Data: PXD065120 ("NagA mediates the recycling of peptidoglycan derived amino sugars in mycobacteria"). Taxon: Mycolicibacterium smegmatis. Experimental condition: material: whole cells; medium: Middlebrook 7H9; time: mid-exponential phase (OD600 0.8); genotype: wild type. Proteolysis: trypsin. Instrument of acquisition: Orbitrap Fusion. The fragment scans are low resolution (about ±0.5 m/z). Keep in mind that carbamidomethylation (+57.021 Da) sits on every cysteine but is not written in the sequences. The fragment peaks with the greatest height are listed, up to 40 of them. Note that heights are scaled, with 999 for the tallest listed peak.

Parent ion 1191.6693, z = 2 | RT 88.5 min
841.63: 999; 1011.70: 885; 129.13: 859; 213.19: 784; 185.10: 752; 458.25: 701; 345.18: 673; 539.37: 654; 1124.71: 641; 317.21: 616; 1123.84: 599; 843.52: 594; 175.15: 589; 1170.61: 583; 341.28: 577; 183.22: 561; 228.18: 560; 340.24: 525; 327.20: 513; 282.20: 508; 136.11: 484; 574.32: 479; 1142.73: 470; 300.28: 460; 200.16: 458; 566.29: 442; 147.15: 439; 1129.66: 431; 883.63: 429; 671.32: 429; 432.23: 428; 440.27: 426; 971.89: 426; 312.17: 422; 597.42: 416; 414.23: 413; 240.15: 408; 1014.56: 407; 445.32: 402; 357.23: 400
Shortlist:
* IVSTGVSGLSPEIMGLGPIEAVKK, probability 90%
Theoretical neutral mass: 2381.3240 Da; Mass error: +0.0 ppm; Share of listed intensity explained: 40%; Backbone bonds with an ion: 9 of 23; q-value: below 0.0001; Source protein: Beta-ketoadipyl CoA thiolase (MSMEG_5273, A0R2Y1); Protein positions: 287-310; Taxon: Mycolicibacterium smegmatis; Precursor neutral mass: 2381.324 Da
Fragment annotation:
841.63: 999 y8; 1011.70: 885 y10; 129.13: 859 y1-H2O; 213.19: 784 b2; 185.10: 752 a2; 458.25: 701 b5; 345.18: 673 ?; 539.37: 654 b6-H2O; 1124.71: 641 ?; 317.21: 616 ?; 1123.84: 599 ?; 843.52: 594 ?; 175.15: 589 ?; 1170.61: 583 ?; 341.28: 577 ?; 183.22: 561 ?; 228.18: 560 ?; 340.24: 525 ?; 327.20: 513 ?; 282.20: 508 b3-H2O; 136.11: 484 ?; 574.32: 479 y5; 1142.73: 470 y11; 300.28: 460 b3; 200.16: 458 ?; 566.29: 442 ?; 147.15: 439 y1; 1129.66: 431 ?; 883.63: 429 ?; 671.32: 429 ?; 432.23: 428 ?; 440.27: 426 b5-H2O; 971.89: 426 ?; 312.17: 422 ?; 597.42: 416 ?; 414.23: 413 ?; 240.15: 408 ?; 1014.56: 407 ?; 445.32: 402 y4; 357.23: 400 ?